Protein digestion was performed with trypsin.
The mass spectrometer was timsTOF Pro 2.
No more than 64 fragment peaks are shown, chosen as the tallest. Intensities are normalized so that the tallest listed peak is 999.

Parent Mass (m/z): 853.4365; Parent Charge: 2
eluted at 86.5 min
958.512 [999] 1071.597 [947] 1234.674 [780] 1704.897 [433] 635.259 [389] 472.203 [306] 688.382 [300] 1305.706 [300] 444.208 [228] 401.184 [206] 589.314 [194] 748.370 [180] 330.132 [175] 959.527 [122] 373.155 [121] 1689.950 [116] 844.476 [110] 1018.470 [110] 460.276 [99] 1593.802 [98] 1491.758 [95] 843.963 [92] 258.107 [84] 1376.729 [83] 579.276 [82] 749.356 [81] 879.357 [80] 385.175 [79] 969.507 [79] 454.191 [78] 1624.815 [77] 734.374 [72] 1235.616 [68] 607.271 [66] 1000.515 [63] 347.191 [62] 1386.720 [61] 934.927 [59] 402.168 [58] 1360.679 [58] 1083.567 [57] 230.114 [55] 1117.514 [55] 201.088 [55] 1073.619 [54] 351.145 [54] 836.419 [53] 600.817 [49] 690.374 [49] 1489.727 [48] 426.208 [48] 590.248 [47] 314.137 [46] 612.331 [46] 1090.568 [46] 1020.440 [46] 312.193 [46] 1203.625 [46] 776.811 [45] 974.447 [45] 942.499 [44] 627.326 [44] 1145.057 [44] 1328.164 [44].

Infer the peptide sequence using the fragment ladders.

Precursor m/z = 853.4365, charge = 2+, neutral mass = 1704.858 Da.

y ladder, read from the C-terminal end, beginning with water plus a proton (19.018):
y ion 347.191: +328.173 = an unassigned stretch
y ion 460.276: +113.085 = L/I
y ion 589.314: +129.038 = E
y ion 688.382: +99.068 = V
y ion 844.476: +156.094 = a gap that fits R, or G + V (order open)
y ion 958.512: +114.036 = N
y ion 1071.597: +113.085 = L/I
y ion 1234.674: +163.077 = Y
y ion 1305.706: +71.032 = A
y ion 1376.729: +71.023 = A
y ion 1491.758: +115.029 = D
Last y ion to MH+: 214.11 = a gap that fits D + V (order open)

b ladder (N-terminus first), start = proton (1.007):
b ion 330.132: +329.125 = an unassigned stretch
b ion 472.203: +142.071 = perhaps A + A
b ion 635.259: +163.056 = Y
b ion 1018.470: +383.211 = an unassigned stretch

These singly charged ions give only part of the sequence: {214.11}DAAYLN{156.094}VEL{328.173}. Mass does not tell L from I, so L stands for either.

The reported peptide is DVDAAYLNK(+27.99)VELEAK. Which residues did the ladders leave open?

214.11 Da is DV, whose residues add up to 214.095.
156.094 Da is K(+27.99), whose residues add up to 156.090.
328.173 Da is EAK, whose residues add up to 328.175.
Peptide mass: 1704.857 Da (calculated).

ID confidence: very likely, 90%
Assigned peaks: 347.191 -> y3, 460.276 -> y4, 589.314 -> y5, 688.382 -> y6, 844.476 -> y7, 958.512 -> y8, 1071.597 -> y9, 1234.674 -> y10, 1305.706 -> y11, 1376.729 -> y12, 1491.758 -> y13, 330.132 -> b3, 472.203 -> b5, 635.259 -> b6, 1018.470 -> b9, 454.191 -> b5-H2O, 444.208 -> a5, 607.271 -> a6, 258.107 -> internal DAA